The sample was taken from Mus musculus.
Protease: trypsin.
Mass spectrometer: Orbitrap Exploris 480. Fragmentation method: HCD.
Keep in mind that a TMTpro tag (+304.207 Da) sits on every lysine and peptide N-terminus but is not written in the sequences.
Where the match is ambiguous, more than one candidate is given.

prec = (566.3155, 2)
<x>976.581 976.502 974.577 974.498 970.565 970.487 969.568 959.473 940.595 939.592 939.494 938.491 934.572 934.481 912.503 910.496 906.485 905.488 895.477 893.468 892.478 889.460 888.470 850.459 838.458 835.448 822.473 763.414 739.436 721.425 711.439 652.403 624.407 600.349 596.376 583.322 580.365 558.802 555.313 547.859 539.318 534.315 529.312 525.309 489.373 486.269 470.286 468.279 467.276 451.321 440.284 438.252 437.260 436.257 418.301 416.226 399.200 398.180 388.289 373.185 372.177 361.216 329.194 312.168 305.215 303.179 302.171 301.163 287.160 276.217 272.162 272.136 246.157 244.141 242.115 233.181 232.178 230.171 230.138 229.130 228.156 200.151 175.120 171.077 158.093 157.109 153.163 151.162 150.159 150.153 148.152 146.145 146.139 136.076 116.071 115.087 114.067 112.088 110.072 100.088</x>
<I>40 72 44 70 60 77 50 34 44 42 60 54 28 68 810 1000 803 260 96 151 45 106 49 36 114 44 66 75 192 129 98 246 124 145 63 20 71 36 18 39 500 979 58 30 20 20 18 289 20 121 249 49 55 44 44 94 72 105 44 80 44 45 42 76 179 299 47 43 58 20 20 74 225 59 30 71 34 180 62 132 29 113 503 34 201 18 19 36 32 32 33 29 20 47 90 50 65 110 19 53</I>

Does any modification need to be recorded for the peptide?
Yes. Present: oxidation on M5.

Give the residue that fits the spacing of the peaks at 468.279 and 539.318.
For a gap of 71.039, the match is alanine (A), with residue mass 71.037.

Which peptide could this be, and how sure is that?
YAISM(ox)AR, 98%

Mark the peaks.
* 534.315 = precursor-CH4SO++
* 175.120 = y1+
* 539.318 = b2+
* 468.279 = b1+
* 440.284 = a1+
* 652.403 = b3+
* 246.157 = y2+
* 158.093 = y1-NH3+
* 739.436 = b4+
* 305.215 = whole tag
* 600.349 = y6-CH4SO+
* 229.130 = y2-NH3+
* 721.425 = b4-H2O+
* 624.407 = a3+
* 112.088 = immonium R-NH3
* 711.439 = a4+
* 416.226 = y4-CH4SO+
* 822.473 = b5-CH4SO+
* 939.494 = b6-H2O+
* 529.312 = y5-CH4SO+
* 136.076 = immonium Y
* 329.194 = y3-CH4SO+
* 272.162 = AIS internal
* 157.109 = y1-H2O+

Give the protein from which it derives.
Plastin-2 (Lcp1, Q61233), residues 585 to 591.